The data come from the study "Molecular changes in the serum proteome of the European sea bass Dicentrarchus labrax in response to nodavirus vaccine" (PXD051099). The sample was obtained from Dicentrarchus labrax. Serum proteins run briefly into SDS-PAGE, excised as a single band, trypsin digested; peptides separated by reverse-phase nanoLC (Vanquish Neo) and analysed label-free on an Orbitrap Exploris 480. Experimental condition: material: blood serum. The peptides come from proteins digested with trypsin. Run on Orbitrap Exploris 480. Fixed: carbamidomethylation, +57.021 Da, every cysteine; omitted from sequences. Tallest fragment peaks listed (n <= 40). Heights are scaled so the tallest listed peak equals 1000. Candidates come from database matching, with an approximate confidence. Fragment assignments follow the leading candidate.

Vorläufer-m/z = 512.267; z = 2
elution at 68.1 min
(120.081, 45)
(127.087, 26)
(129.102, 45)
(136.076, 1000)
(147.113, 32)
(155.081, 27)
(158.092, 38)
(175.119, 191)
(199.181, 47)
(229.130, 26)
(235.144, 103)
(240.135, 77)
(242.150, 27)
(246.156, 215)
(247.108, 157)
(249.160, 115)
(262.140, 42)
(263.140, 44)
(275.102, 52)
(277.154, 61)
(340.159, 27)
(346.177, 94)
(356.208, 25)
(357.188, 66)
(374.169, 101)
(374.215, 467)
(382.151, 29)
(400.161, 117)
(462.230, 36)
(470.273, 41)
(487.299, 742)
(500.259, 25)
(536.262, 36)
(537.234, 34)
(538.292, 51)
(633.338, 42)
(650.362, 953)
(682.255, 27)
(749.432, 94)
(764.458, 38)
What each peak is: 136.076 -> immonium Y, 158.092 -> y1-NH3, 175.119 -> y1, 229.130 -> y2-NH3, 235.144 -> int YV-CO, 242.150 -> int LQ, 246.156 -> y2, 247.108 -> a2, 249.160 -> int YL-CO, 263.140 -> int YV, 275.102 -> b2, 277.154 -> int YL, 346.177 -> a3, 357.188 -> y3-NH3, 374.169 -> b3, 374.215 -> y3, 470.273 -> y4-NH3, 487.299 -> y4, 537.234 -> b4, 633.338 -> y5-NH3, 650.362 -> y5, 749.432 -> y6
Putative peptide: (pyro)-QYVYLQAR, secure
Mods: cyclisation to pyroglutamate on the N-terminus
Elemental formula: C48H70N12O13
Matched intensity: 86%
Bond coverage: 6 of 7
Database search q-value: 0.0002
Measured neutral mass: 1022.519 Da
Residues whose order the peaks leave open: Q1-Y2